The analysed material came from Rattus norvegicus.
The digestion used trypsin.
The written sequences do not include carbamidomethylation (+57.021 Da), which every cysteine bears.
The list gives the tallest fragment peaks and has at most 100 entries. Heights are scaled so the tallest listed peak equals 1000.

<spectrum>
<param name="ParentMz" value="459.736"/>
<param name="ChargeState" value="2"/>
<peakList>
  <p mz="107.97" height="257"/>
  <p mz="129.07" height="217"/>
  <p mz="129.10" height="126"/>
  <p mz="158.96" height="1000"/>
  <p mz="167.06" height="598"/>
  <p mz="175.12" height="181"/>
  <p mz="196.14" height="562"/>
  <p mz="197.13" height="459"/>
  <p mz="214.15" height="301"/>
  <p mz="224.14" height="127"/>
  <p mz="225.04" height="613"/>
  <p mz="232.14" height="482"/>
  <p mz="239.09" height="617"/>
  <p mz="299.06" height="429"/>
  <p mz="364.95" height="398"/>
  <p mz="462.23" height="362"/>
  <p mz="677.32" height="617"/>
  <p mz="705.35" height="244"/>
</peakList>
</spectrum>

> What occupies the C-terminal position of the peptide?
Arginine (R).

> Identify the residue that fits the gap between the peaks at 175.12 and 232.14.
That is a gap of 57.02, so it matches glycine (G) (residue mass 57.02).

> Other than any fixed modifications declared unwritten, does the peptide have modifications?
Nope.

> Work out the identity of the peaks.
y1 +R (175.12), y2 +G (232.14), y4 +TE (462.23), y6 +SQ (677.32), b2-H2O (224.14), a2 (214.15)

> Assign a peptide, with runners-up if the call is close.
- QLSQTEGR [high]

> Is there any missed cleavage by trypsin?
None.

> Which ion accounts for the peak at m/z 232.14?
That peak, m/z 232.14, is y2: the last 2 residues (GR), charge 1+.

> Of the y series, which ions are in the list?
y1, y2, y4 and y6.

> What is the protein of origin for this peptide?
Amine oxidase (Lao1, A6JZK6), residues 468 to 475; it is shared, with other genes numbering 1.